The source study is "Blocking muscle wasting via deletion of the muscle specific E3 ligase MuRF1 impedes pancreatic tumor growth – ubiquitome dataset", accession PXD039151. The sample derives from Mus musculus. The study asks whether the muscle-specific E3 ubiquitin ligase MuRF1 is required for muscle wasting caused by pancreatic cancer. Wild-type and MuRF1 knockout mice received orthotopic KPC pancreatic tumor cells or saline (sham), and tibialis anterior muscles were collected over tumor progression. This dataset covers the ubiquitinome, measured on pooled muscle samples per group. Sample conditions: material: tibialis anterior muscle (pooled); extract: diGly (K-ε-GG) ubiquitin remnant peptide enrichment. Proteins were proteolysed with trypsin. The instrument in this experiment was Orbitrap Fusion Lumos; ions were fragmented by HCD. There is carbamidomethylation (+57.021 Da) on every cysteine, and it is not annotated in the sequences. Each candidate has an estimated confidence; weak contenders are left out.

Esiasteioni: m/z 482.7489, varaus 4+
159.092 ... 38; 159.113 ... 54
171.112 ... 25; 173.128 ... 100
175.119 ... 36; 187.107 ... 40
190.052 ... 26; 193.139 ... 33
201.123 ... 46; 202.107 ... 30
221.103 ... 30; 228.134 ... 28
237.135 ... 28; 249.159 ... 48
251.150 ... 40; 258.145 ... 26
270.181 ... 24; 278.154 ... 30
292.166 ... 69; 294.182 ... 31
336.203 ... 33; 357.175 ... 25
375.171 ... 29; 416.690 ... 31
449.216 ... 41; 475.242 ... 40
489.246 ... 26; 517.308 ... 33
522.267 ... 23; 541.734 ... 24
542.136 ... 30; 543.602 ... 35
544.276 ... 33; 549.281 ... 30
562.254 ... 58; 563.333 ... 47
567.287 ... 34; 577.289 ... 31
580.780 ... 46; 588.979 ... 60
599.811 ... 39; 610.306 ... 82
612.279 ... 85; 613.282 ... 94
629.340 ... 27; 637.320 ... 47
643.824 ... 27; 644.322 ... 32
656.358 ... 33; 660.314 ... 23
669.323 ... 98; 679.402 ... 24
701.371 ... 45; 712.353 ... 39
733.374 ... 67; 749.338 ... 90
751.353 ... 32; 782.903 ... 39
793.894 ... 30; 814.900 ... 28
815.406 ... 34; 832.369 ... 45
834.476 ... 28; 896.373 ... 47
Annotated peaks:
| m/z | ion |
|---|---|
| 278.154 | y2 +MK |
| 449.216 | y4 +GN |
| 612.279 | y5 +Y |
| 749.338 | y6 +H |
| 375.171 | y6²⁺ |
| 896.373 | y7 +M[Oxidation] |
| 562.254 | y10²⁺ +GAV |
| 669.323 | y12²⁺ +LT |
| 489.246 | y13³⁺ +K |
| 814.900 | y14²⁺ +Y |
| 543.602 | y14³⁺ |
| 610.306 | y16³⁺ +SI |
| 187.107 | b2 +VS |
| 637.320 | y12-CH4SO²⁺ |
| 660.314 | y12-H2O²⁺ |
| 782.903 | y14-CH4SO²⁺ |
| 159.113 | a2 |
| 228.134 | int. GAV |
| 815.406 | y14²⁺+i |
First choice: VSIYKLTGAVM[Oxidation]HYGNMK (99%)
PTMs: oxidation on M11
Chemical formula: C86H138N22O24S2
Mass error: -1.6 ppm
Explained intensity: 35%
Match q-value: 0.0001
Precursor neutral mass: 1926.966 Da